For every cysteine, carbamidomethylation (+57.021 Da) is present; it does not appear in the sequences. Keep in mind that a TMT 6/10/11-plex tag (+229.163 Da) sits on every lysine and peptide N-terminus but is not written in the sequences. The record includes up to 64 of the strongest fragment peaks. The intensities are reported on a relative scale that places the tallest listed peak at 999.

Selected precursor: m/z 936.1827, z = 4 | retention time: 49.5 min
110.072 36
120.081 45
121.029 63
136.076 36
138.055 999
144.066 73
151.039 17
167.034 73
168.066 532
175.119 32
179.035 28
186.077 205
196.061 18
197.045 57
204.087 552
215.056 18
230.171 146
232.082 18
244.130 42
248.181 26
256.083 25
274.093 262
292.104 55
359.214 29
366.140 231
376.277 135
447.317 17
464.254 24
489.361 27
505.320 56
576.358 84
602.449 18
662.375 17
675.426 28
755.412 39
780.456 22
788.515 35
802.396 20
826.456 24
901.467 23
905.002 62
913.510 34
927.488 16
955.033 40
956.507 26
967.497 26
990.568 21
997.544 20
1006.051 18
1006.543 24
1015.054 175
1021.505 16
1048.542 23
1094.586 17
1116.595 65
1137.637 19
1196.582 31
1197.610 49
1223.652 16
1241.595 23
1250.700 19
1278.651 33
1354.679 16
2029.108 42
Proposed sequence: N[Glycan:HexNAc4Hex5NeuAc1]MTLFSDLVAEK with an M+2 precursor - good
Formula: C149[13C]8H257N21[15N]2O77S
Theoretical neutral mass: 3738.6831 Da
Backbone bonds with an ion: 7 of 11
Source protein: Collagen alpha-2(VI) chain (COL6A2, P12110)
Protein's organism: Homo sapiens
Observed mass: 3740.702 Da (M+2 peak)
Annotation: 120.081 (imm(F)) | 138.055 (HexNAc fragment oxonium) | 144.066 (HexNAc fragment oxonium) | 168.066 (HexNAc-2H2O oxonium) | 186.077 (HexNAc-H2O oxonium) | 204.087 (HexNAc oxonium) | 230.171 (intact tag) | 274.093 (NeuAc-H2O oxonium) | 292.104 (NeuAc oxonium) | 366.140 (HexHexNAc oxonium) | 376.277 (y1) | 505.320 (y2) | 576.358 (y3) | 675.426 (y4) | 788.515 (y5) | 913.510 (Y0^2+) | 990.568 (y7) | 1015.054 (Y1^2+) | 1116.595 (Y2^2+) | 1137.637 (y8) | 1197.610 (Y3^2+) | 1278.651 (Y4^2+) | 2029.108 (Y1)

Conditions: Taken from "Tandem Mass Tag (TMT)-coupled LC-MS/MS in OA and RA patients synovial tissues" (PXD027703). Taxon: Homo sapiens. Sample details: run type: fraction series; material: synovial tissue; mixed groups: rheumatoid arthritis pools and osteoarthritis pools; extract: high pH reversed-phase peptide fraction. The proteins underwent trypsin digestion. These are HCD spectra acquired on Q Exactive.